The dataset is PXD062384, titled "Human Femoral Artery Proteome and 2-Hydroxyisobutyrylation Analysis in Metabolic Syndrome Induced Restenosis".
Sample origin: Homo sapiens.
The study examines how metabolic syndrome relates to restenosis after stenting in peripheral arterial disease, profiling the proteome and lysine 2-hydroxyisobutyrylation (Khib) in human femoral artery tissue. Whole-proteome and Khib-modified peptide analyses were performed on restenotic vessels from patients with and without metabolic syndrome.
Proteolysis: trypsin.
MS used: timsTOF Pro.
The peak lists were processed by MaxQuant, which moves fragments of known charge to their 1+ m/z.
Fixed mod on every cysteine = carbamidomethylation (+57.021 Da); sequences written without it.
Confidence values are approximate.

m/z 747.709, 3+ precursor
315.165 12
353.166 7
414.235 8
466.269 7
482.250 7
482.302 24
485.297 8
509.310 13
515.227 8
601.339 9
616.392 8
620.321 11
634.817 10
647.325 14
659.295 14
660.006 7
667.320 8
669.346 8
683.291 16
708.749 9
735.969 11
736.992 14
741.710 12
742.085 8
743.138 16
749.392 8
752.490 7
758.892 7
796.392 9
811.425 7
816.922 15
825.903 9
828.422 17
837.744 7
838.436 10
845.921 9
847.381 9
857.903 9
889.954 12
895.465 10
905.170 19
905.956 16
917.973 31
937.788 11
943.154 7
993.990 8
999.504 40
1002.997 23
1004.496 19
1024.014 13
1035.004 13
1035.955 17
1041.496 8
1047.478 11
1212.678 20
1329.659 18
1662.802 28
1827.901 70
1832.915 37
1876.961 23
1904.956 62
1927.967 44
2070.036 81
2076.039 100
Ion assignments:
| m/z | ion |
|---|---|
| 315.165 | b(4) |
| 414.235 | b(5) |
| 509.310 | b(6)-H2O |
| 659.295 | y(13) 2+ |
| 741.710 | precursor-H2O 3+ |
| 857.903 | y(16) 2+ |
| 993.990 | b(20)-H2O 2+ |
| 999.504 | y(19) 2+ |
| 1002.997 | b(20) 2+ |
| 1035.004 | y(20) 2+ |
| 1827.901 | y(17) |
| 2076.039 | b(21) |
Top candidate: ATAAVIFLHGLGDTGHGWAEAF [65%] or something unlisted [35%]
Measured neutral mass: 2240.105 Da